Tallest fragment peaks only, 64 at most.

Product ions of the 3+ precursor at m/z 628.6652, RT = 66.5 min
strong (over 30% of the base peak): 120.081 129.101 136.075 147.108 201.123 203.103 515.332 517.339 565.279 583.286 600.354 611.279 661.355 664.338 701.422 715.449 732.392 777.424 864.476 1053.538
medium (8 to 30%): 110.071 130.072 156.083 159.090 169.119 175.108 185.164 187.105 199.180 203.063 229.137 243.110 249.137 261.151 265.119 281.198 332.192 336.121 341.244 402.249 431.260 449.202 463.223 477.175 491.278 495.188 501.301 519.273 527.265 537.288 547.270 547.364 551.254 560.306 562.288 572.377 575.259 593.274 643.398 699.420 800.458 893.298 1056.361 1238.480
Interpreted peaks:
y2 261.15
y3 332.19
y4 431.26
y5 560.31
y6 661.36
y7 732.39
b5 551.25
b6 664.34
b7 777.42
b9 1053.54
b9^2 527.27
y1-H2O 129.10
a2 201.12
Imm-H 110.07
Imm-F 120.08
Putative peptide: DIANHLLFEVATEVANK
Confidence in the match: 99%
Molecular formula: C84H134N22O27
Mass error: -2.7 ppm
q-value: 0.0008

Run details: For digestion, trypsin was used.